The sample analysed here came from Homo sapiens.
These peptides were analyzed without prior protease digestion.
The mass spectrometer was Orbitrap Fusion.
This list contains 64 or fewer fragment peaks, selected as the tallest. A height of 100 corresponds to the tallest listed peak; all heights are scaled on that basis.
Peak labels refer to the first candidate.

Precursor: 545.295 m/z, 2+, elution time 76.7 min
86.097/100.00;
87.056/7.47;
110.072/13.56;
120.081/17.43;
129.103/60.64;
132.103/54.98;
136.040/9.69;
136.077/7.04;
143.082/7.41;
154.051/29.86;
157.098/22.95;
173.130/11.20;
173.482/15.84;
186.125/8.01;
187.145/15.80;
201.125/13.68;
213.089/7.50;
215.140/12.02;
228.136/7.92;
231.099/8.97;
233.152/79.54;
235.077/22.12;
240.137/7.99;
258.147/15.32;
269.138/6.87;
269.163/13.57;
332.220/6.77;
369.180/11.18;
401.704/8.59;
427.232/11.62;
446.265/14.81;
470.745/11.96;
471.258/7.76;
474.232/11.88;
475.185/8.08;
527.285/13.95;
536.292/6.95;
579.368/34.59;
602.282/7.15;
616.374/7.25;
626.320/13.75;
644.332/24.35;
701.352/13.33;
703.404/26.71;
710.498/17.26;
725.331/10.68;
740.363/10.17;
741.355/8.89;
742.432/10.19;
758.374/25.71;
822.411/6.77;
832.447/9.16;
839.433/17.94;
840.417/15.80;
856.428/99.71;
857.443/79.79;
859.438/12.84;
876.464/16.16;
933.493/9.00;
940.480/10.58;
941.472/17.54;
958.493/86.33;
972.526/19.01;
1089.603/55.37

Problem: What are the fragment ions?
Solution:
86.097: immonium L/I
87.056: immonium N
129.103: a2
132.103: y1
157.098: b2
173.130: int VT-CO
201.125: int VT
213.089: int TE-H2O
215.140: y2-H2O
228.136: int LN
231.099: int TE
233.152: y2
240.137: b3-H2O
258.147: b3
332.220: y3
369.180: b4-H2O
446.265: y4
536.292: p-H2O(2+)
616.374: y6
626.320: b7-H2O
644.332: b7
703.404: y7
740.363: b8-H2O
758.374: b8
832.447: y8
839.433: b9-H2O
840.417: b9-NH3
857.443: b9
933.493: y9
940.480: b10-H2O
941.472: b10-NH3
958.493: b10

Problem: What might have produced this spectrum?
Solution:
1. GVTESGLNVTL: firm

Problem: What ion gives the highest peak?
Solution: Assignment for m/z 86.097: immonium L/I, i.e. the immonium ion of leucine or isoleucine.

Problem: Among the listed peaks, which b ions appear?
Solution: b2, b3, b7, b8, b9 and b10.

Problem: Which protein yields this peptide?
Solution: Poly(rC)-binding protein 1 (PCBP1, Q15365), residues 4 to 14.